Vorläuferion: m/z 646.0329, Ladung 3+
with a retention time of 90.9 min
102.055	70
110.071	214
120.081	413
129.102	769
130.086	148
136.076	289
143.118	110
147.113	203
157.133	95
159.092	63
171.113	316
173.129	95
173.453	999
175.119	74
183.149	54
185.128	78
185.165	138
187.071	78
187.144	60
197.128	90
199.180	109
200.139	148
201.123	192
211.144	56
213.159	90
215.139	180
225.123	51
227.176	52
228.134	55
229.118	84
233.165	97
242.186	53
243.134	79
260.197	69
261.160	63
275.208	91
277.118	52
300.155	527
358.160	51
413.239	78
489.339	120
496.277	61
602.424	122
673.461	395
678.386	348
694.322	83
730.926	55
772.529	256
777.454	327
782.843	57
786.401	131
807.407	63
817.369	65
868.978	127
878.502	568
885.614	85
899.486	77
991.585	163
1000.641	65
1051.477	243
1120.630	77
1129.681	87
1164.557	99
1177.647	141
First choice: AKFESMIEDLVALTIKK
ID confidence: near certain
Mods: none
Formula: C88H150N20O26S
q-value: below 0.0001
Species: Sulfurospirillum multivorans
Stretches of unproven order: A1-K2, F3-E4, S5-M6, T14-I15
Fragment ions: 147.113 -> y1; 275.208 -> y2; 489.339 -> y4; 602.424 -> y5; 673.461 -> y6; 772.529 -> y7; 885.614 -> y8; 1000.641 -> y9; 1129.681 -> y10; 730.926 -> y13^2; 868.978 -> y15^2; 200.139 -> b2; 694.322 -> b6; 807.407 -> b7; 1051.477 -> b9; 1164.557 -> b10; 129.102 -> y1-18; 130.086 -> y1-17; 358.160 -> int. IED; 102.055 -> immonium E; 120.081 -> immonium F

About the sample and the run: Organisms in this study: Sulfurospirillum multivorans and Sulfurospirillum cavolei NBRC 109482. Cells lysed by bead mill; crude extract run briefly into SDS gel, band excised, reduced, alkylated, trypsin digested, ZipTip desalted; nano-LC C18 90 min gradient, Orbitrap Fusion DDA with HCD. Sample details: material: cells; extract: crude extract, short SDS gel cleanup. Protease used: trypsin. Instrument used: Orbitrap Fusion. Fragmentation used: HCD.